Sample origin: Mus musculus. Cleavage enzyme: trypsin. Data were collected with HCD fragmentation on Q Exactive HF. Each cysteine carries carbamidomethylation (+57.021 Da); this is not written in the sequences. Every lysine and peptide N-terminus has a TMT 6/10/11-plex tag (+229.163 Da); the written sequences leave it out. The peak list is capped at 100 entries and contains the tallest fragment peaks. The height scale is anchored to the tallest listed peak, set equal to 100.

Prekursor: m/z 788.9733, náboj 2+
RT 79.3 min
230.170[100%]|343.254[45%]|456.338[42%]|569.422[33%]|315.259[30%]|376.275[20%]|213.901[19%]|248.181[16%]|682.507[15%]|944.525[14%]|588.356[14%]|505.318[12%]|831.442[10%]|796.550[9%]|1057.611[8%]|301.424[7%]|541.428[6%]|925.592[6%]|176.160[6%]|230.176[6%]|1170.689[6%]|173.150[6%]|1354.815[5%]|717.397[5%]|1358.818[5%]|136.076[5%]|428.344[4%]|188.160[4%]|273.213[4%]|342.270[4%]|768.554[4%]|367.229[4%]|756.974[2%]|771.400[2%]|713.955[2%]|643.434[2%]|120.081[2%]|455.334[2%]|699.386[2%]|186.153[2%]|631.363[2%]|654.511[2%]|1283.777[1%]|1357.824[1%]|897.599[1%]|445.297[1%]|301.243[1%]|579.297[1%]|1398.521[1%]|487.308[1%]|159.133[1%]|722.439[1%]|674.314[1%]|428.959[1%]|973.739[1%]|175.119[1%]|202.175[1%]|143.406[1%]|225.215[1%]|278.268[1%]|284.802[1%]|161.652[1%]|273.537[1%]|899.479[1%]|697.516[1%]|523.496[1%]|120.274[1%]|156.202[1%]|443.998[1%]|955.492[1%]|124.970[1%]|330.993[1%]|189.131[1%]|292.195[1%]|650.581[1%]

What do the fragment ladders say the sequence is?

Precursor at m/z 788.9733 and 2+, hence neutral mass 1575.932 Da.

For the b series, read from the N-terminus and start from a proton (1.007):
b1 343.254: +342.247 = L/I with the terminal +229.16
b2 456.338: +113.084 = L/I
b3 569.422: +113.084 = L/I
b4 682.507: +113.085 = L/I
b5 796.550: +114.043 = N
b6 925.592: +129.042 = E
Last b -> MH+ - H2O (whole peptide): 633.34 = an unassigned stretch

That gives LLLLNE(633.34 Da); these steps do not settle the rest. Any L could be I.

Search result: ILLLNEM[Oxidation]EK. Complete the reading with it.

Gap 633.34 -> M[Oxidation]EK[TMT6plex] (633.336)
Whole peptide: calculated 1575.931 Da, measured 1575.932.

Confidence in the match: 99%
Ions assigned:
tag ion	230.17
a1	315.26
b1	343.25
y1	376.28
a2	428.34
b2	456.34
y2-H2O	487.31
y2	505.32
a3	541.43
b3	569.42
y3-CH4SO	588.36
a4	654.51
b4	682.51
y4-CH4SO	717.40
parent-CH4SO 2+	756.97
a5	768.55
b5	796.55
y5-CH4SO	831.44
a6	897.60
b6	925.59
y6-CH4SO	944.53
y7-CH4SO	1057.61
y8-CH4SO	1170.69